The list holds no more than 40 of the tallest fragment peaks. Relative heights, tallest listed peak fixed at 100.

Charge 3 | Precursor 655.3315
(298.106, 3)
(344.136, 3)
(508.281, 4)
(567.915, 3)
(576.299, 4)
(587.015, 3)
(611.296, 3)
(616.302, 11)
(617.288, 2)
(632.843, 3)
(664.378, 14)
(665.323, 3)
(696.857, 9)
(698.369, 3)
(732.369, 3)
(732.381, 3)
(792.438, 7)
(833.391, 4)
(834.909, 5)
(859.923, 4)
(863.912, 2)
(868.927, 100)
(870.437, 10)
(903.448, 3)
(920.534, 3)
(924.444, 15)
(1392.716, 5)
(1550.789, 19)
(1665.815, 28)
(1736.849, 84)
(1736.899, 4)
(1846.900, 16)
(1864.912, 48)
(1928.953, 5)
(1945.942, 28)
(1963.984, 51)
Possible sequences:
- VQADSAELDDKQGVAVYR [0.99]
Modified residues: none; Molecular formula: C83H134N24O31; Calculated mass: 1962.9647 Da; Error: +4.1 ppm; Bond coverage: 10 of 17; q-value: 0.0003; Observed mass: 1962.973 Da; Order not shown by the fragments: E7-D10, G13-V14, A15-R18
Identified fragments:
mz,ion
508.281,y4
664.378,y6
696.857,y12^2
732.381,y13^2
792.438,y7
859.923,y16-H2O^2
868.927,y16^2
920.534,y8
924.444,y17-NH3^2
1392.716,y12
1550.789,y14
1665.815,y15
1736.849,y16
1846.900,y17-H2O
1864.912,y17
1963.984,precursor

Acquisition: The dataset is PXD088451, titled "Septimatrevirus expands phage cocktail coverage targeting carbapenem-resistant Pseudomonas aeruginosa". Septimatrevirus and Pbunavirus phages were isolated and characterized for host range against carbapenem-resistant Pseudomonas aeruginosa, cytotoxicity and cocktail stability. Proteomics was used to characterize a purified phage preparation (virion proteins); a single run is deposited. Proteolytic enzyme: trypsin. Acquired on timsTOF HT.